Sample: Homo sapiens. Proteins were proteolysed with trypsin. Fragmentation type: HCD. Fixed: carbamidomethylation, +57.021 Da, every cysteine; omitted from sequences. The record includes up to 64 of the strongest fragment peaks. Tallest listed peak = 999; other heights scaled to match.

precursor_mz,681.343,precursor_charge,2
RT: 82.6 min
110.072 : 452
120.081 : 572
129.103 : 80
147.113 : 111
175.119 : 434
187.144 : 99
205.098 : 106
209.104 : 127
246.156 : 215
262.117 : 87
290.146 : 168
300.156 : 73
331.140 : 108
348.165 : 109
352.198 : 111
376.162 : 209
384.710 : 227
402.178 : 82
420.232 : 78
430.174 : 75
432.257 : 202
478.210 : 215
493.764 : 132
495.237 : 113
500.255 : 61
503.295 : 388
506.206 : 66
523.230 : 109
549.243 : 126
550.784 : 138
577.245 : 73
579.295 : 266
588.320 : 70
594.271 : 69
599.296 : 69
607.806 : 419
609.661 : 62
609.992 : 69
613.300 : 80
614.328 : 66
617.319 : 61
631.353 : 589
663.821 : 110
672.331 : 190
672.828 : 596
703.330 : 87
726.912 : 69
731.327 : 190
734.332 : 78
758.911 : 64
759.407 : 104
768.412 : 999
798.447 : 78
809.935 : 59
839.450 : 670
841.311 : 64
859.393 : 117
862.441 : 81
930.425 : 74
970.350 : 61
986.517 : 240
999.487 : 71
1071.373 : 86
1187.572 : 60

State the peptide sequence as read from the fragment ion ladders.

Neutral precursor mass: 1360.671 Da, from m/z 681.343 at charge 2+.

y-ion series, C-terminus onward, starting at 19.018 (water plus a proton):
y1 175.119: +156.101 = R
y2 246.156: +71.037 = A
y4 432.257: +186.101 = a gap that may be S + V (this step gives no order)
y5 503.295: +71.038 = A
y6 631.353: +128.058 = Q
y7 768.412: +137.059 = H
y8 839.450: +71.038 = A
y9 986.517: +147.067 = F
The whole peptide (MH+) lies 375.16 above the last y ion, matching a stretch of undetermined residues

b series, N-terminal end first, starting from the mass of a proton (1.007):
b2 205.098: +204.091 = a gap that may be F + G (this step gives no order)
b3 262.117: +57.019 = G
b4 376.162: +114.045 = N
b5 523.230: +147.068 = F
b6 594.271: +71.041 = A
b7 731.327: +137.056 = H
b8 859.393: +128.066 = Q
b9 930.425: +71.032 = A
b ion 1187.572: +257.147 = a gap that may be E + K, or R + T (this step gives no order)
Mass difference, last b ion to MH+ minus H2O: 156.10 = R

Putting the steps together: <gap 204.091>GNFAHQA<gap 186.101>AR. This is not a full sequence.

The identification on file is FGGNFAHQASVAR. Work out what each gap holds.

The gap of 204.091 is FG, calculated 204.090.
The gap of 186.101 is SV, calculated 186.100.
Calculated mass 1360.664 Da; observed 1360.671 Da.

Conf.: 99%
Interpreted peaks:
immonium H: 110.07
immonium F: 120.08
y1: 175.12
b2: 205.10
int AH: 209.10
y2: 246.16
b3: 262.12
a4: 348.17
b4: 376.16
y7(2+): 384.71
y8(2+): 420.23
y4: 432.26
y9(2+): 493.76
a5: 495.24
y5: 503.30
b5-17: 506.21
b5: 523.23
y10(2+): 550.78
b6-17: 577.25
y11(2+): 579.30
b6: 594.27
y12-17(2+): 599.30
y12(2+): 607.81
y6-17: 614.33
y6: 631.35
parent-18(2+): 672.33
parent-17(2+): 672.83
a7: 703.33
b7: 731.33
y7: 768.41
y8: 839.45
b8: 859.39
b9: 930.43
y9: 986.52
b12: 1187.57